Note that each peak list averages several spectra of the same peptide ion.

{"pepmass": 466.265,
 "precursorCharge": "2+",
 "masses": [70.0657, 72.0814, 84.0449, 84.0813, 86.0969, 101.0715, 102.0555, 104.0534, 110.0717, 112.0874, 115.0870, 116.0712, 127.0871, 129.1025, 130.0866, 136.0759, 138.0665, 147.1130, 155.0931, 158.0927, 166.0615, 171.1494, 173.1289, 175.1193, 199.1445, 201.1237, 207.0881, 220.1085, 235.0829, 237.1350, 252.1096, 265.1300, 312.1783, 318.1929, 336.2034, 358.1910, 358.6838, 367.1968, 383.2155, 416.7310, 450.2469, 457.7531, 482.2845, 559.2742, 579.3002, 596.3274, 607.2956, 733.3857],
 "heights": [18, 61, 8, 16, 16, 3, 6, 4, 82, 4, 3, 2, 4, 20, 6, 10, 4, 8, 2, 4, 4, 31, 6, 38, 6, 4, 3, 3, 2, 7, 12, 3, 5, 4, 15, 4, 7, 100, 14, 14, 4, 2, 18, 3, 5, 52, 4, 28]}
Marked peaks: y1+ +R (175.1193), y2+ +H (312.1783), y3+ +A (383.2155), y4+ +V (482.2845), y5+ +N (596.3274), y6+ +H (733.3857), y6++ (367.1968), y7++ +V (416.7310), b2+ +VV (199.1445), b3+ +H (336.2034), b4+ +N (450.2469), y1-NH3+ (158.0927), y5-NH3+ (579.3002), y6-NH3++ (358.6838), b3-H2O+ (318.1929), a2+ (171.1494), precursor-NH3++ (457.7531), VH internal (237.1350), HN internal (252.1096), imm V (72.0814), imm H (110.0717), imm R-NH3 (112.0874)
Peptide matches:
1) VVHNVAHR [firm, 99%]
Chemical formula: C40H66N16O10 | Calculated mass: 930.5148 Da | Bonds covered: 7 of 7 | Source protein: Glutamine synthetase (glnA, P0A9C5) | Position in protein: 242-249 | Protein's organism: Escherichia coli | Residues the ladder does not order: none

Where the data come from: Organism(s): Escherichia coli. Which fragmentation method? HCD.